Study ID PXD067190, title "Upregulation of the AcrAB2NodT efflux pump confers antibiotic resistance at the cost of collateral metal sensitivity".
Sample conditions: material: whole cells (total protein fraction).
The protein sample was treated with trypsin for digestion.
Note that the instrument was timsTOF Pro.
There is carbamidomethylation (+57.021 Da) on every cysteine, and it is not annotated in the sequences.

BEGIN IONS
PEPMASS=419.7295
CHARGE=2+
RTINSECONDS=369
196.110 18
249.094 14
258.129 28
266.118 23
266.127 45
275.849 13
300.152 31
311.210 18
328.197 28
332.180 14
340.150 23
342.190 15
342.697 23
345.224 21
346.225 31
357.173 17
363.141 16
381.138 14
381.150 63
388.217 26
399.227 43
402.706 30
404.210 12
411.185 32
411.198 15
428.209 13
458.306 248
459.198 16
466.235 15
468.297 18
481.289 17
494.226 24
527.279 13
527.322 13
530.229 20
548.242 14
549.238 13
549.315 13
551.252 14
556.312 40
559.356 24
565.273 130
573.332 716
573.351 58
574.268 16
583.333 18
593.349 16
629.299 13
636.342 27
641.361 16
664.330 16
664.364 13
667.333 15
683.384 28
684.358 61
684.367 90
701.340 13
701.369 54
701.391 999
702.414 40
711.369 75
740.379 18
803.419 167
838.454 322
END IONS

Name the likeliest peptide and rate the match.
HQDLAVR - very high

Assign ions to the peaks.
b(2)-NH3 at 249.094, b(2) at 266.127, int DLA at 300.152, y(3)-NH3 at 328.197, y(6)-H2O(2+) at 342.190, y(3) at 345.224, int QDL at 357.173, b(3)-H2O at 363.141, b(3) at 381.150, int QDLA at 428.209, y(4) at 458.306, a(4) at 466.235, b(4) at 494.226, b(5)-NH3 at 548.242, y(5)-NH3 at 556.312, b(5) at 565.273, y(5) at 573.332, a(6) at 636.342, b(6) at 664.330, y(6)-H2O at 683.384, y(6)-NH3 at 684.367, y(6) at 701.391, precursor at 838.454

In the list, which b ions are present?
b2, b3, b4, b5 and b6.

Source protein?
Small ribosomal subunit protein uS3 (rpsC, Q9A8U7), residues 34 to 40.